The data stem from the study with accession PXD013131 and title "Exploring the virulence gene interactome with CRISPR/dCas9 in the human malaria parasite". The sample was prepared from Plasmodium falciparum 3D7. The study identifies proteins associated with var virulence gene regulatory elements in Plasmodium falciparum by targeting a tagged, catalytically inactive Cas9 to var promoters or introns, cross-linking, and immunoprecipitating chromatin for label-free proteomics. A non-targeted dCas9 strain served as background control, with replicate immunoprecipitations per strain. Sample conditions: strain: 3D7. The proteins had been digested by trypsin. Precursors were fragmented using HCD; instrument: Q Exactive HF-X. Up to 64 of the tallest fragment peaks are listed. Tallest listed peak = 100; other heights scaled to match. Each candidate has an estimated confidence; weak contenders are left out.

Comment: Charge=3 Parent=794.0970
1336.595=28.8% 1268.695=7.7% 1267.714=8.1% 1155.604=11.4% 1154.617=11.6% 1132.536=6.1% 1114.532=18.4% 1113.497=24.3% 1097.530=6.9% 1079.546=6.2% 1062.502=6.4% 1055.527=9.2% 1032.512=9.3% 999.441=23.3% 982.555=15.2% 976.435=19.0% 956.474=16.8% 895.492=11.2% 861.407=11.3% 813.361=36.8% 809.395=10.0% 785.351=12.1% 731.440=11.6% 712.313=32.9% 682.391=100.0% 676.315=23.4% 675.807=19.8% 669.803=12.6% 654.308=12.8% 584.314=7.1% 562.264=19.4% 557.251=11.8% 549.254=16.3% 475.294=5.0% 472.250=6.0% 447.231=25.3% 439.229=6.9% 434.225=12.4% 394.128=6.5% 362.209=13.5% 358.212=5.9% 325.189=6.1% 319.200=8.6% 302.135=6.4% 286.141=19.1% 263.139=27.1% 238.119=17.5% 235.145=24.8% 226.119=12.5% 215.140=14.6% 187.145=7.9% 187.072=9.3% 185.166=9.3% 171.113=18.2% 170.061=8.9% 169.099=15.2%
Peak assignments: 358.212 [y3 +NPK], 472.250 [y4 +N], 682.391 [y6 +PL], 895.492 [y8 +NV], 263.139 [b2 +VY], 362.209 [b3 +V], 475.294 [b4 +L], 731.440 [b6 +KQ], 1154.617 [b9 +PYY], 1267.714 [b10 +L], 235.145 [a2], 325.189 [int. PLN], 439.229 [int. PLNN]
Shortlist:
#1 VYVLKQPYYLMSNVPLNNPK (prob. 99%)
Calculated monoisotopic mass: 2379.2661 Da; Explained intensity: 27%; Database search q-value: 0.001; Protein: High molecular weight rhoptry protein 2 (RhopH2, C0H571); Precursor neutral mass: 2379.269 Da; Order taken from the database: V1-Y2, K5-Q6, P7-Y9, M11-S12, N13-V14, P15-L16, N18-K20